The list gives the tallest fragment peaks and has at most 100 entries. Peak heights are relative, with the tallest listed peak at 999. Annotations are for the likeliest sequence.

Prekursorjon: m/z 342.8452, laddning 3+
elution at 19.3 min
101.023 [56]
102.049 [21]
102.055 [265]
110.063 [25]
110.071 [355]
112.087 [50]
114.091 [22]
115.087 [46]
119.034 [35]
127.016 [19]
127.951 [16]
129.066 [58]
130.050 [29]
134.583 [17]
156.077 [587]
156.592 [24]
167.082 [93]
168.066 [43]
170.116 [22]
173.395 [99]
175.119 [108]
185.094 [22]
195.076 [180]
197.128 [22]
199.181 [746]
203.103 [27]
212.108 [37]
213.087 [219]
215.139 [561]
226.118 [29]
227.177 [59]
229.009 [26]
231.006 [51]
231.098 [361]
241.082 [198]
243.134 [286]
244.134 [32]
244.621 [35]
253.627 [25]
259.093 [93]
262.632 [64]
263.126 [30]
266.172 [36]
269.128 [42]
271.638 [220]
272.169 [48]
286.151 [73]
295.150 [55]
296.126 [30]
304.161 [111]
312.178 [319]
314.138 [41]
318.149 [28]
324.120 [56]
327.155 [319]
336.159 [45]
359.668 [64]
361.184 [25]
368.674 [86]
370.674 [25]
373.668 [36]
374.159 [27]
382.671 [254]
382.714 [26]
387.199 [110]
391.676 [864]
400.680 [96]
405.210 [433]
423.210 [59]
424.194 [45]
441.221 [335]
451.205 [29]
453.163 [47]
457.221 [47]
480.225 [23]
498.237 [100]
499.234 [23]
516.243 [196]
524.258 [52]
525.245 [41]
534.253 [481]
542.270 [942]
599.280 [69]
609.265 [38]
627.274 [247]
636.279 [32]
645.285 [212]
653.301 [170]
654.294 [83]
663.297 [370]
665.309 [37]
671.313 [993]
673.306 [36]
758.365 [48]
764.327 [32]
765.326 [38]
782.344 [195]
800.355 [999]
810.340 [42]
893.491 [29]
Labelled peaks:
ion	m/z
y1 +H	156.077
y2 +R	312.178
y2 2+	156.592
y3 +E	441.221
y4 +T	542.270
y4 2+	271.638
y5 +E	671.313
y5 2+	336.159
y6 +E	800.355
y6 2+	400.680
y7 2+ +I	457.221
b2 +LI	227.177
y2-NH3	295.150
y3-H2O	423.210
y3-NH3	424.194
y3-H2O 2+	212.108
y4-H2O	524.258
y4-NH3	525.245
y4-H2O 2+	262.632
y4-NH3 2+	263.126
y5-H2O	653.301
y5-H2O 2+	327.155
y6-H2O	782.344
y6-H2O 2+	391.676
a2	199.181
internal-ET-CO	203.103
internal-ET-H2O	213.087
internal-IE-CO	215.139
internal-ET	231.098
internal-EE-H2O	241.082
internal-IE	243.134
internal-EE	259.093
internal-ER	286.151
internal-TER	387.199
internal-ETER	516.243
E immonium	102.055
H immonium	110.071
R-NH3 immonium	112.087
Peptide: LIEETERH
Estimated confidence: almost certain
Backbone bonds with an ion: 7 of 7
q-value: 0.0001
Protein match: Integration host factor-like helix-two turn-helix domain-containing protein (FEAC_19520, A0A0D8FVS0)
Location: 99-106
Species: Ferrimicrobium acidiphilum
Order taken from the database: none

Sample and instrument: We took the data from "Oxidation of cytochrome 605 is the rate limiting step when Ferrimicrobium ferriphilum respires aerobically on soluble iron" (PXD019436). Sample: Ferrimicrobium acidiphilum DSM 19497. Recorded for this sample: run type: fraction series; strain: DSM 19497; material: cells; fraction: basic reverse phase fraction 02. The digest was prepared with trypsin. These are HCD spectra acquired on Orbitrap Fusion.